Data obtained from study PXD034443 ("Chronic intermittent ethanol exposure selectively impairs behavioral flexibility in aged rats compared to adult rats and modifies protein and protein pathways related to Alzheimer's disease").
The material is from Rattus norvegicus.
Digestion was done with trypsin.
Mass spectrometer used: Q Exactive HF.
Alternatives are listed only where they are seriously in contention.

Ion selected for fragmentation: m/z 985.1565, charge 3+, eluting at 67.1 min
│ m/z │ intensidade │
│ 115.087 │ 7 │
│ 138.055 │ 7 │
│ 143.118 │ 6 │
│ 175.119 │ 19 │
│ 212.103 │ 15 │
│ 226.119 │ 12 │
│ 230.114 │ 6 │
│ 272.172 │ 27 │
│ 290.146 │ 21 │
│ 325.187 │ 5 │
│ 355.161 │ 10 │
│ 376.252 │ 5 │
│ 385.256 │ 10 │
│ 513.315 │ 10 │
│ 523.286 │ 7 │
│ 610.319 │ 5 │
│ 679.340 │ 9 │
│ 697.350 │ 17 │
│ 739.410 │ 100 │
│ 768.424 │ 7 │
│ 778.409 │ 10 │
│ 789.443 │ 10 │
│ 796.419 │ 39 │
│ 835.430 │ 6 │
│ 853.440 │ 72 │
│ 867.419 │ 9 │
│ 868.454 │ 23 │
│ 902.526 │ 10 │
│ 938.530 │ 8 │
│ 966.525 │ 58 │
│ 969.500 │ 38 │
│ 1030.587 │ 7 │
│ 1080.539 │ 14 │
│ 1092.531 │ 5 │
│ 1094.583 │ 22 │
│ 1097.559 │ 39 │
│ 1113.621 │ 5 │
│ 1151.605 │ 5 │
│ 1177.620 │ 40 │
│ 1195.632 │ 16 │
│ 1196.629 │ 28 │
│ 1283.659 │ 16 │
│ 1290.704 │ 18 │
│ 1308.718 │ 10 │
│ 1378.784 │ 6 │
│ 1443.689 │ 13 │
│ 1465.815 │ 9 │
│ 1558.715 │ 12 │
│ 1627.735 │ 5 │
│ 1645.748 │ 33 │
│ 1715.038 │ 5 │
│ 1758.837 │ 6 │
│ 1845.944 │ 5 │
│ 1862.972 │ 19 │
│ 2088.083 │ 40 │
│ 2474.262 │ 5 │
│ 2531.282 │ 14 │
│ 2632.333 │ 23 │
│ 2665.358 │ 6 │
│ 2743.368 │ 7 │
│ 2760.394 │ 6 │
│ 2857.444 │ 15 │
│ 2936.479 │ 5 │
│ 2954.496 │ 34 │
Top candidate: [TMTpro]-AM[Oxidation]SSVGIQTISDC[Carbamidomethyl]SVQTEPEQLPR
Reliability: 99%
Mods: a TMTpro tag on the N-terminus, oxidation on M2 and carbamidomethylation on C13; Calculated monoisotopic mass: 2952.4493 Da; Intensity explained: 74%; Bond coverage: 22 of 23; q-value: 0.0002; Observed mass: 2952.448 Da; Order not shown by the fragments: P19-E20
Assigned peaks: 175.119 [y1]; 212.103 [internal QT-H2O]; 230.114 [internal QT]; 272.172 [y2]; 355.161 [internal PEQ]; 376.252 [b1]; 385.256 [y3]; 513.315 [y4]; 523.286 [b2]; 610.319 [b3]; 679.340 [b4-H2O]; 697.350 [b4]; 739.410 [y6]; 768.424 [a5]; 778.409 [b5-H2O]; 789.443 [b6-CH4SO]; 796.419 [b5]; 835.430 [b6-H2O]; 853.440 [b6]; 868.454 [y7]; 902.526 [b7-CH4SO]; 938.530 [a7]; 966.525 [b7]; 969.500 [y8]; 1030.587 [b8-CH4SO]; 1080.539 [y9-NH3]; 1094.583 [b8]; 1097.559 [y9]; 1177.620 [b9-H2O]; 1195.632 [b9]; 1196.629 [y10]; 1283.659 [y11]; 1290.704 [b10-H2O]; 1308.718 [b10]; 1443.689 [y12]; 1558.715 [y13]; 1627.735 [y14-H2O]; 1645.748 [y14]; 1758.837 [y15]